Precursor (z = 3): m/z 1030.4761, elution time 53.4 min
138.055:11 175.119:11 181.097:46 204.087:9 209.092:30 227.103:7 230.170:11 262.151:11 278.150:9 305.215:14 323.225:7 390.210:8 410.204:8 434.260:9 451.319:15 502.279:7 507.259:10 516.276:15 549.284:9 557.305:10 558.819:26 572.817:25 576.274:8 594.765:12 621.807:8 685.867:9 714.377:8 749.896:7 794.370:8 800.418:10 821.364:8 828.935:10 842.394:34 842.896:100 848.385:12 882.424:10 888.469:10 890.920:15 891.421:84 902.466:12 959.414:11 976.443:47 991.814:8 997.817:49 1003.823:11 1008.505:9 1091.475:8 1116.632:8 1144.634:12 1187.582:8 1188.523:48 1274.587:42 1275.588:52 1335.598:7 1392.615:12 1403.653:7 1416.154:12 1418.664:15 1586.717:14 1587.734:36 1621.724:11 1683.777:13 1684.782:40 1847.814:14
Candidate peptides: {"[TMTpro]-EDSRGS[Phospho]LIPEGATGFPDQGNTGENTR": "50%", "[TMTpro]-EDS[Phospho]RGSLIPEGATGFPDQGNTGENTR": "50%"}
These differ only in where the modification sits.
Protein match: Dedicator of cytokinesis protein 11 (DOCK11, Q5JSL3)
Species: Homo sapiens
Observed mass: 3088.406 Da
Fragment ions under the best match: {"y1": 175.119, "whole tag": 305.215, "y3": 390.210, "b1": 434.260, "b7-H3PO4++": 516.276, "b2": 549.284, "b8-H3PO4++": 572.817, "y5": 576.274, "y11++": 594.765, "b8++": 621.807, "b10-H3PO4++": 685.867, "b11-H3PO4++": 714.377, "b12-H3PO4++": 749.896, "b13-H3PO4++": 800.418, "b14-H3PO4++": 828.935, "y8": 848.385, "b15-H3PO4++": 902.466, "y9-NH3": 959.414, "y9": 976.443, "parent-H3PO4+++": 997.817, "b17-H3PO4++": 1008.505, "y10": 1091.475, "b8-H3PO4": 1144.634, "y11": 1188.523, "y12": 1335.598, "y13": 1392.615, "y16": 1621.724, "y18": 1847.814}

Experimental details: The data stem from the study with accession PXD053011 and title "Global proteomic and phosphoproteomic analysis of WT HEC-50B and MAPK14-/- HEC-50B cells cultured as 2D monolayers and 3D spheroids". Sample organism: Homo sapiens. Conditions of this sample: strain: HEC-50B; material: cells; time: 12 days culture; extract: phosphopeptides (Fe-NTA enrichment); mixed conditions: wild type and MAPK14 knockout, 2D monolayer and 3D spheroid; fraction: 4. Protein cleavage by trypsin. Instrument: Orbitrap Exploris 480, HCD.